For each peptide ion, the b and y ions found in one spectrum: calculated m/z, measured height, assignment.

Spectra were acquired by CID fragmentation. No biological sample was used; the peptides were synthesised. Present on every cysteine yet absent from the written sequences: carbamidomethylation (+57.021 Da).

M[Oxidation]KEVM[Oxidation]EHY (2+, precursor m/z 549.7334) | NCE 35
<peaks>
(459.20, 100.0) b7++
(823.33, 55.6) y6
(694.29, 37.0) y5
(405.18, 22.2) b3
(276.14, 18.5) b2
(504.25, 18.5) b4
(595.22, 18.5) y4
(319.14, 14.8) y2
(448.18, 11.1) y3
(476.22, 11.1) y7++
(780.33, 11.1) b6
(651.28, 3.7) b5
(917.39, 3.7) b7
</peaks>

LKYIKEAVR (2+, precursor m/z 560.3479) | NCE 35
<peaks>
(878.51, 100.0) y7
(439.76, 45.0) y7++
(602.36, 40.0) y5
(715.45, 39.0) y6
(503.81, 32.0) y8++
(474.27, 26.0) y4
(405.25, 23.0) b3
(242.19, 20.0) b2
(518.33, 14.0) b4
(345.22, 11.0) y3
(945.58, 7.0) b8
(175.12, 6.0) y1
(274.19, 5.0) y2
(646.43, 5.0) b5
(775.47, 4.0) b6
(301.68, 3.0) y5++
(388.24, 2.0) b6++
(846.51, 2.0) b7
(358.23, 1.0) y6++
(473.29, 1.0) b8++
</peaks>

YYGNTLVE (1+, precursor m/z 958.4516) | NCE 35
<peaks>
(811.40, 100.0) b7
(712.33, 84.0) b6
(599.25, 28.0) b5
(632.33, 20.0) y6
(795.39, 20.0) y7
(498.20, 12.0) b4
(327.13, 4.0) b2
</peaks>